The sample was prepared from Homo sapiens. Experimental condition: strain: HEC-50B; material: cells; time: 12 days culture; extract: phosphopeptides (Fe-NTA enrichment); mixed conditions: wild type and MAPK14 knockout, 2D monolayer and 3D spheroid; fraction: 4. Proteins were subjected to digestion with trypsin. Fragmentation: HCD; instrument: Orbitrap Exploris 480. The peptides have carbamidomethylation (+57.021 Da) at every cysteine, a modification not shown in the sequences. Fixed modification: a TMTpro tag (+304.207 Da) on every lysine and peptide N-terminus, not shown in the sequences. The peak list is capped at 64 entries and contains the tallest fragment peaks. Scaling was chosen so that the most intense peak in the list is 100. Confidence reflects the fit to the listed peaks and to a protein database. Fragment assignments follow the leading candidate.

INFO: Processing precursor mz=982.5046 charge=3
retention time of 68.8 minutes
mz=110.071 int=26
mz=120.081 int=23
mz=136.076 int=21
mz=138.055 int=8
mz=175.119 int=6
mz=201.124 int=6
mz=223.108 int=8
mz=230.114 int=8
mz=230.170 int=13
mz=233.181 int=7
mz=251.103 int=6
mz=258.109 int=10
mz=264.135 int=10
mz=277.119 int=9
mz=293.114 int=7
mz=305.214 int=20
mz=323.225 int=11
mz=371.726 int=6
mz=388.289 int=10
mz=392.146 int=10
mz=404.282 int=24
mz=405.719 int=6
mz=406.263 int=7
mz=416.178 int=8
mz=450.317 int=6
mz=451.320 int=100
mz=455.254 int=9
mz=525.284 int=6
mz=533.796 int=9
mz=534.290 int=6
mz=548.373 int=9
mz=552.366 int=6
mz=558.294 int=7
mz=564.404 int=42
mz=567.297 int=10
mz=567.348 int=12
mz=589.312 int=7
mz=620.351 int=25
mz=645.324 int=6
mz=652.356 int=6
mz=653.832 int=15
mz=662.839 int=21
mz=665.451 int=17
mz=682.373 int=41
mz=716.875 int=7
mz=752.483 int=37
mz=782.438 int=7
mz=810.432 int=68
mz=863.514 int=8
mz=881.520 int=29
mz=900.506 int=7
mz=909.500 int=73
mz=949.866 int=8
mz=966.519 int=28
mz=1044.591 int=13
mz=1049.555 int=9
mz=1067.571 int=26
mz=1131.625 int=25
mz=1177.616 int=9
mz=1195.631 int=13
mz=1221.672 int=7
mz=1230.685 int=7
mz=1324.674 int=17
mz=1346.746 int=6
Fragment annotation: 451.320 y1, 909.500 b5, 810.432 b4, 564.404 y2, 682.373 b3, 752.483 y4, 881.520 y5, 966.519 b6, 1067.571 b7, 1131.625 y7, 404.282 b1, 120.081 immonium F, 136.076 immonium Y, 305.214 tag ion, 1324.674 b9, 665.451 y3, 1195.631 b8, 1044.591 y6, 567.348 b2, 392.146 int FED, 258.109 int QE, 277.119 int EF, 1049.555 b7-H2O, 1177.616 b8-H2O, 230.114 int TQ, 223.108 int SY-CO, 863.514 y5-H2O, 416.178 int GTQE, 1230.685 y8, 782.438 a4, 293.114 int YE, 251.103 int SY
Proposed peptide: VYDQVGTQEFEDVSYESTLK
Estimated confidence: almost certain, 99%
Mods: only the fixed ones | Chemical formula: C119[13C]14H203N25[15N]4O45 | Theoretical neutral mass: 2944.4839 Da | Error: +2.7 ppm | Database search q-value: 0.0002 | Species: Homo sapiens